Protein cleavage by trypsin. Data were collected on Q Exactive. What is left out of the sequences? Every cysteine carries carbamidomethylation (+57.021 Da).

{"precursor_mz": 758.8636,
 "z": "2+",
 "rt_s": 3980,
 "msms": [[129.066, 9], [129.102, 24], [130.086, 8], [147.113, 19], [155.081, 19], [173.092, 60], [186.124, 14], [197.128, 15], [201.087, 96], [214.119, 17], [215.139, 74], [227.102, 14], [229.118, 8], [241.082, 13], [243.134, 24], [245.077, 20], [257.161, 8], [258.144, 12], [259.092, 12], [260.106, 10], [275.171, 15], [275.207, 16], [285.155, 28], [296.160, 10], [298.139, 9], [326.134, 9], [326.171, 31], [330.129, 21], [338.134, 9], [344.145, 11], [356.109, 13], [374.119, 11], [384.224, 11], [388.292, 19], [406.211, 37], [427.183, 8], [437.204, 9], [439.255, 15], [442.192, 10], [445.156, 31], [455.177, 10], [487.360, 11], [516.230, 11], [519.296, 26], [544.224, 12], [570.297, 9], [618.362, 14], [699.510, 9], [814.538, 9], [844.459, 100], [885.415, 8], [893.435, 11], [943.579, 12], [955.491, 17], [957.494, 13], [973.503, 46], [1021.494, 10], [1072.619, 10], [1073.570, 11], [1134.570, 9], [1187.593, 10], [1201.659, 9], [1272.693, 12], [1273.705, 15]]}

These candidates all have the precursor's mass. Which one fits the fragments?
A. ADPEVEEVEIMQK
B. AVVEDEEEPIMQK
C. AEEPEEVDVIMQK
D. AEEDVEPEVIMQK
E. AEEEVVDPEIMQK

Answer: D (AEEDVEPEVIMQK). The b and y ions that match come to 4 for A, 4 for B, 9 for C, 12 for D and 7 for E.

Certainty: 0.99
Peak identities: 129.102 -> y1-H2O, 130.086 -> y1-NH3, 147.113 -> y1, 173.092 -> a2, 201.087 -> b2, 227.102 -> internal-EP, 229.118 -> internal-VE, 241.082 -> internal-EE-H2O, 245.077 -> internal-ED, 257.161 -> y2-H2O, 258.144 -> y2-NH3, 259.092 -> internal-EE, 260.106 -> internal-MQ, 275.171 -> y2, 326.134 -> internal-EDV-H2O, 326.171 -> internal-VEP, 330.129 -> b3, 344.145 -> internal-EDV, 356.109 -> internal-EED-H2O, 374.119 -> internal-EED, 406.211 -> y3, 439.255 -> internal-PEVI, 445.156 -> b4, 516.230 -> a5, 519.296 -> y4, 544.224 -> b5, 570.297 -> internal-PEVIM, 618.362 -> y5, 844.459 -> y7, 955.491 -> y8-H2O, 973.503 -> y8, 1187.593 -> y10